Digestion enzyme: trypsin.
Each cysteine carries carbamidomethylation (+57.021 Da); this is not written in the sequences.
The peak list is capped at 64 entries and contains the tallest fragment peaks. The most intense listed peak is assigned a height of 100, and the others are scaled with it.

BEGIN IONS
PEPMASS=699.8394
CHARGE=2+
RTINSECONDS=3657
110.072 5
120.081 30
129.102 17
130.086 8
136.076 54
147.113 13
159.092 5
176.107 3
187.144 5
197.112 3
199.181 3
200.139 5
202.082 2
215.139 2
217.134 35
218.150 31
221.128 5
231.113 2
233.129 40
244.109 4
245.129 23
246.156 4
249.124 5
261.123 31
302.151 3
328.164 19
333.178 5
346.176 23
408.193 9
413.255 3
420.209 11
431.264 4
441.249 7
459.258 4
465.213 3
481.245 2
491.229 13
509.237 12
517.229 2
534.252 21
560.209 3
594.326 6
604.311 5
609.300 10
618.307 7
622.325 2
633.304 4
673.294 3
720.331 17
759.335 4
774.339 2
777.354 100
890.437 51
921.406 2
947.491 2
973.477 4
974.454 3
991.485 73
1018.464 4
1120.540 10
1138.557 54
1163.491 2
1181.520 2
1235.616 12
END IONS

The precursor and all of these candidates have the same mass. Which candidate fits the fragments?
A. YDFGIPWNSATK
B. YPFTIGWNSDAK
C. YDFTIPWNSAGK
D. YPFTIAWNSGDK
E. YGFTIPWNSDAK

(B)
Matched b and y ions per candidate: 3 for A, 17 for B, 3 for C, 11 for D and 9 for E.

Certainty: 0.99
Interpreted peaks: 147.113 y1+, 218.150 y2+, 333.178 y3+, 420.209 y4+, 534.252 y5+, 720.331 y6+, 777.354 y7+, 890.437 y8+, 991.485 y9+, 1138.557 y10+, 1235.616 y11+, 618.307 y11++, 261.123 b2+, 408.193 b3+, 509.237 b4+, 622.325 b5+, 1181.520 b10+, 129.102 y1-H2O+, 130.086 y1-NH3+, 200.139 y2-H2O+, 517.229 y5-NH3+, 759.335 y7-H2O+, 973.477 y9-H2O+, 974.454 y9-NH3+, 1120.540 y10-H2O+, 609.300 y11-H2O++, 491.229 b4-H2O+, 604.311 b5-H2O+, 233.129 a2+, 481.245 a4+, 594.326 a5+, 187.144 int. TI-CO, 202.082 int. NS, 215.139 int. TI, 217.134 int. PF-CO, 221.128 int. FT-CO, 231.113 int. FT-H2O, 244.109 int. GW, 245.129 int. PF, 249.124 int. FT, 328.164 int. PFT-H2O, 346.176 int. PFT, 459.258 int. PFTI, 120.081 imm F, 136.076 imm Y, 159.092 imm W